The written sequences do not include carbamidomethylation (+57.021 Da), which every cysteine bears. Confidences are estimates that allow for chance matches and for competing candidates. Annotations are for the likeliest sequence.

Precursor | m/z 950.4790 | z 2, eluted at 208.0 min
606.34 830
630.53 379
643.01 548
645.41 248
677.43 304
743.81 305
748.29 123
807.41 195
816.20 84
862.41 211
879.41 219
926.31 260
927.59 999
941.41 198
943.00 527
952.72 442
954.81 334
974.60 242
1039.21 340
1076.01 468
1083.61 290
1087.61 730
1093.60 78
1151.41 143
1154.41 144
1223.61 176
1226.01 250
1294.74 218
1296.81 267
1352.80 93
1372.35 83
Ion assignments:
y(6)	606.34
y(7)	677.43
y(8)	748.29
y(10)	974.60
y(11)	1087.61
y(15)++	743.81
b(9)	926.31
b(12)	1223.61
b(13)	1294.74
precursor-H2O++	941.41
Match: [-17.0265]-QAMTNLGNILIAAGSSLDK, strong
Elemental formula: C81H138N22O28S
Theoretical neutral mass: 1898.9772 Da
Share of listed intensity explained: 35%
Backbone bonds with an ion: 6 of 18
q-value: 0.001
Protein: Endoribonuclease L-PSP (dsmv_2628, S7TQN4)
Taxon: Desulfococcus multivorans
Neutral mass: 1898.943 Da
Order not shown by the fragments: Q1-T4, N5-N8, G14-K19

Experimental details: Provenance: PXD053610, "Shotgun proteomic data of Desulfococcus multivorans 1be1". The sample was prepared from Desulfococcus multivorans DSM 2059. Recorded for this sample: strain: 1be1 (DSM 2059); material: cells; extract: whole-cell lysate, tryptic digest (soluble proteins, shotgun). The protein sample was treated with trypsin for digestion. Instrument used: Bruker Daltonics amaZon series. Fragment masses are of low resolution, good to about 0.5 m/z.